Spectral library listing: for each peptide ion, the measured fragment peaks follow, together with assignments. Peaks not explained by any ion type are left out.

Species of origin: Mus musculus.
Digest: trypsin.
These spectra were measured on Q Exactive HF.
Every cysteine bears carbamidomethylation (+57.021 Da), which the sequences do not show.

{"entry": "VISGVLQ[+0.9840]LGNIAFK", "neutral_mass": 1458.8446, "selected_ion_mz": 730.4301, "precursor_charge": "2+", "mz": [120.081, 129.103, 130.087, 147.113, 185.165, 213.159, 244.130, 270.183, 285.156, 294.182, 300.192, 339.203, 357.213, 365.218, 428.288, 456.281, 649.366, 762.453, 891.488, 1004.581, 1160.660, 1247.702], "intensity": [1359, 1292, 1096, 2107, 10000, 3673, 2375, 410, 458, 1431, 537, 1138, 2369, 1070, 1472, 1196, 3013, 3065, 1947, 3485, 431, 3270], "assignment": ["immonium F", "y1-H2O", "y1-NH3", "y1", "a2", "b2", "SGV internal", "GVL internal", "LGN internal", "y2", "b3", "b4-H2O", "b4", "y3", "a5", "b5", "y6", "y7", "y8", "y9", "y11", "y12"]}
Certainty: very strong